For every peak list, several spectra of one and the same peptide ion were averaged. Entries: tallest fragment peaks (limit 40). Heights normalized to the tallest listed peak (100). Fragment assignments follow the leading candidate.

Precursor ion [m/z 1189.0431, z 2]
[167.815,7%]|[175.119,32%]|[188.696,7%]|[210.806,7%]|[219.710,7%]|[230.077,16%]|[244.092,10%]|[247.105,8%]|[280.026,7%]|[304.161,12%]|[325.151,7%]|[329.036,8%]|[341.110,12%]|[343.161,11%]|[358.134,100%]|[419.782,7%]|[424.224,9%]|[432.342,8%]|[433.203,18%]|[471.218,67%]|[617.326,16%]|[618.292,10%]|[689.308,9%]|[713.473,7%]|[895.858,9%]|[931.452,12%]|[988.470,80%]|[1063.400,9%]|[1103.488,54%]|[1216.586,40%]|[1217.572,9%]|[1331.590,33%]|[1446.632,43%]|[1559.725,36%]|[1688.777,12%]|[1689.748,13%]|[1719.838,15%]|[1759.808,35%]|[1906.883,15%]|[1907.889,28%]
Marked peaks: 175.119: y1 +R, 304.161: y2 +E, 433.203: y3 +E, 617.326: y5 +AL, 988.470: y9, 1103.488: y10 +N(+0.98), 1216.586: y11 +L, 1331.590: y12 +D, 1559.725: y14 +ID, 1688.777: y15 +E, 1759.808: y16 +A, 1906.883: y17 +F, 230.077: b2 +ND, 358.134: b3 +Q, 471.218: b4 +L, 618.292: b5 +F, 689.308: b6 +A, 931.452: b8 +EI, 1446.632: b13, 341.110: b3-17, 244.092: internal-DQ, 343.161: internal-LN(+0.98)GG, 1217.572: y11 isotope, 1907.889: y17 isotope
Candidates, best first:
- NDQLFAEIDDLN(+0.98)GGQEALEER (0.99)
Theoretical neutral mass: 2376.0717 Da
Bond coverage: 16 of 20
Protein match: Cell division protein FtsB (ftsB, P0A6S5)
Residues: 50-70
Species: Escherichia coli
Residues the ladder does not order: N1-D2, G14-E16, A17-L18

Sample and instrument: Sample from Escherichia coli. The fragments were produced by HCD.